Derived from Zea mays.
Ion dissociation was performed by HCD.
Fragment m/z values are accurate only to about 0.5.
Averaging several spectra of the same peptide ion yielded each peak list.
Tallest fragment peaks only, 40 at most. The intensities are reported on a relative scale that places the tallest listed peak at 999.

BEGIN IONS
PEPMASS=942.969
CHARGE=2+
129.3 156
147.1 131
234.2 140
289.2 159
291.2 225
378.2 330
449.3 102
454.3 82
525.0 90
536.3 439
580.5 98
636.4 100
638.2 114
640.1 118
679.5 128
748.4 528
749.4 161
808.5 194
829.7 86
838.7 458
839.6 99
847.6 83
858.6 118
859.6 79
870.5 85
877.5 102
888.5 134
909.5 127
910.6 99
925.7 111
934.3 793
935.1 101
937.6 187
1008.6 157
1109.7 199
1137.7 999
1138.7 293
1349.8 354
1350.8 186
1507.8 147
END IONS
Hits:
1. RPVQVVEEAEPDSASGSK - 0.99
Modifications: none
Formula: C78H129N23O31
Monoisotopic mass: 1883.9225 Da
Order taken from the database: R1-V5, P11-D12
Assignments: b10 = 1137.7, parent-H2O++ = 934.3, y8 = 748.4, y6 = 536.3, b12 = 1349.8, y4 = 378.2, b10 M+1 = 1138.7, y3 = 291.2, b7 = 808.5, b8 = 937.6, b12 M+1 = 1350.8, y8 M+1 = 749.4, b9 = 1008.6, a1 = 129.3, b14 = 1507.8, y2 = 234.2, y1 = 147.1, b6 = 679.5, y5 = 449.3, y9 = 877.5, b5 = 580.5